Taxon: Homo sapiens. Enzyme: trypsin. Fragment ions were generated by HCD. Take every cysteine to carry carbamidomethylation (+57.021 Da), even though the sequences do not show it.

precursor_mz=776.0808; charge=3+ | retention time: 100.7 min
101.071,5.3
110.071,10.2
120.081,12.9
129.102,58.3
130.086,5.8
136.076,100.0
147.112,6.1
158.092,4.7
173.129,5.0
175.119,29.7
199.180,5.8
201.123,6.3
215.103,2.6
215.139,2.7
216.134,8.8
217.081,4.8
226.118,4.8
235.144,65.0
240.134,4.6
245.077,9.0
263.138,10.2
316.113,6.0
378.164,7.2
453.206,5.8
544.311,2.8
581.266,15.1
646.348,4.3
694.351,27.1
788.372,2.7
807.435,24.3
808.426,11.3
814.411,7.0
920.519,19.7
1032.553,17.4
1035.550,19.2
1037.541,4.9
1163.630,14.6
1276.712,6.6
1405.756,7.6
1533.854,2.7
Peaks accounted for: 175.12: y1 +R | 453.21: y3 +YD | 581.27: y4 +Q | 694.35: y5 +I | 807.44: y6 +L | 920.52: y7 +I | 1035.55: y8 +D | 1163.63: y9 +K | 1276.71: y10 +I | 1405.76: y11 +E | 1533.85: y12 +K | 1032.55: y17²⁺ | 263.14: b2 +YV | 378.16: b3 +D | 646.35: b11²⁺ | 158.09: y1-NH3 | 808.43: b14-NH3²⁺ | 235.14: a2 | 215.10: internal VD | 216.13: internal SK | 217.08: internal DE-CO | 245.08: internal DE | 316.11: internal DEA | 101.07: Q immonium | 136.08: Y immonium
Interpretation: YVDEASKKEIKDILIQYDR
Certainty: secure
Elemental formula: C104H168N26O34; Calculated mass: 2325.2216 Da; Matched intensity: 75%; Bonds covered: 13 of 18; Precursor neutral mass: 2325.221 Da; Order not shown by the fragments: Y1-V2, E4-K7, Y17-D18